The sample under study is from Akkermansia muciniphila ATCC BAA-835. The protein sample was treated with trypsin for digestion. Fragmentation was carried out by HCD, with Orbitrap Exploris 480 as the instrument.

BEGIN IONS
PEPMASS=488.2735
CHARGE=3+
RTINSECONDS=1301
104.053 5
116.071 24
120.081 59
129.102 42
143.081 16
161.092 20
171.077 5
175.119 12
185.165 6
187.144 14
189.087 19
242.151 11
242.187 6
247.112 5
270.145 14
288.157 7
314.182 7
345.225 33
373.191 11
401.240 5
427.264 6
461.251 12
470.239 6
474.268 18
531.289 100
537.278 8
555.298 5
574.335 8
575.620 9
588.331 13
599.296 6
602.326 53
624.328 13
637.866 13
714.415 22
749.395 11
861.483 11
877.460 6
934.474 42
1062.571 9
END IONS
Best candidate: STVLKGGAFAGEGIR - firm, 99%
Mods: none | Theoretical neutral mass: 1461.7940 Da | Precursor mass error: +3.2 ppm | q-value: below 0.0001 | Protein match: Flavodoxin-like domain-containing protein (Amuc_1804, B2UN11) | Residues: 146-160 | Organism: Akkermansia muciniphila | Precursor neutral mass: 1461.799 Da
What each peak is: 175.12 is y1 | 345.23 is y3 | 474.27 is y4 | 531.29 is y5 | 602.33 is y6 | 749.40 is y7 | 877.46 is y9 | 934.47 is y10 | 1062.57 is y11 | 588.33 is y12(2+) | 637.87 is y13(2+) | 189.09 is b2 | 288.16 is b3 | 401.24 is b4 | 714.42 is b8 | 861.48 is b9 | 171.08 is b2-H2O | 270.15 is b3-H2O | 161.09 is a2 | 242.19 is int LK | 314.18 is int KGGA | 120.08 is F immonium